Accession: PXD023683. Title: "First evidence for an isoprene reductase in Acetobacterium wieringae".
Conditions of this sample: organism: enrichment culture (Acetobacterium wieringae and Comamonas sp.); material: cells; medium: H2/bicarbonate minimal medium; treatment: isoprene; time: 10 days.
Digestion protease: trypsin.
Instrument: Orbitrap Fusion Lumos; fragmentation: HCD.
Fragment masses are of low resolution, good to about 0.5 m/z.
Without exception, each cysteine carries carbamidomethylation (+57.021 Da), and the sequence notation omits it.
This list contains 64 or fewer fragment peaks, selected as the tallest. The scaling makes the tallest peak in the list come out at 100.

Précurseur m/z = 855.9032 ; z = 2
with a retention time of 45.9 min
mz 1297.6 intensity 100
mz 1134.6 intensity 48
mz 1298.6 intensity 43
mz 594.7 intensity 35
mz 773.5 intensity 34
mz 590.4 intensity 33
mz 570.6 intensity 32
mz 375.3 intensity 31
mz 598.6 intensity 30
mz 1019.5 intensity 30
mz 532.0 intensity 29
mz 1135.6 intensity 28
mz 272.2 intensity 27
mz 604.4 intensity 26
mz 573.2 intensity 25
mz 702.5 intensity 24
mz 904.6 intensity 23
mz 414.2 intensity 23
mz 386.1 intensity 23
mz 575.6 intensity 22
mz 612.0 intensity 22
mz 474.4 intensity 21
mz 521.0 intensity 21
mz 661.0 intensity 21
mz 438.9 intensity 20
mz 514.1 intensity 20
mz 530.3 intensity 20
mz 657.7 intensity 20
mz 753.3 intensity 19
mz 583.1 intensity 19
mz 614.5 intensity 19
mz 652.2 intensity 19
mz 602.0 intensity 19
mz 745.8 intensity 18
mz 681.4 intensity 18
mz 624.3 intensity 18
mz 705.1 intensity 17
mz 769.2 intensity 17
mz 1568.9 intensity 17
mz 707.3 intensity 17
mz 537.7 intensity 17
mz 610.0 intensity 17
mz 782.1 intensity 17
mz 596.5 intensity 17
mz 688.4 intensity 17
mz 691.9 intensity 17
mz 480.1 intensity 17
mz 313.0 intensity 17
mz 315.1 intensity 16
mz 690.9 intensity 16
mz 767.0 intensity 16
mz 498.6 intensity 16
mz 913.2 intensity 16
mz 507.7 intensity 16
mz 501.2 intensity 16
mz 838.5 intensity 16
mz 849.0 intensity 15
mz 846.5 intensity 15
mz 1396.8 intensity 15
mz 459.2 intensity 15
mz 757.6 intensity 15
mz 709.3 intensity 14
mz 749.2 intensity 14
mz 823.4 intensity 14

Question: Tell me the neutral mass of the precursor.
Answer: 1709.792 Da, found by subtracting 1.00728 from the m/z and multiplying the difference by 2.

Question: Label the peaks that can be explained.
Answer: 1297.6 (y11); 1134.6 (y10); 1298.6 (y11 13C); 773.5 (y7); 375.3 (y3); 1019.5 (y9); 1135.6 (y10 13C); 702.5 (y6); 904.6 (y8); 414.2 (b4); 386.1 (a4); 474.4 (y4); 1568.9 (y14); 315.1 (b3); 1396.8 (y12)

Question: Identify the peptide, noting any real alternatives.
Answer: (carb)-VGDVYDDMAEVVLSR, 0.85